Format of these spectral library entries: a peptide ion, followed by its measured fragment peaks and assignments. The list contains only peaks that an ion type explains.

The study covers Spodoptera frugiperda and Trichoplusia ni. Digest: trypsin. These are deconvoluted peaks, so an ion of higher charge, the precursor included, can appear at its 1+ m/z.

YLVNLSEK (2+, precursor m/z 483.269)
129.102  2032 y(1)-H2O
130.087  1212 y(1)-NH3
136.076  9999 imm(Y)
147.113  1623 y(1)
173.129  244 int(LS-CO)
186.124  402 int(VN-CO)
200.140  275 int(NL-CO)
201.123  356 int(LS)
214.119  718 int(VN)
217.082  280 int(SE)
228.134  304 int(NL)
249.160  2678 a(2)
258.145  406 y(2)-H2O
276.155  264 y(2)
277.155  679 b(2)
327.202  461 int(LVN)
363.187  984 y(3)
476.273  438 y(4)
590.316  776 y(5)
689.383  1656 y(6)
802.469  463 y(7)
Match confidence: very strong, 99%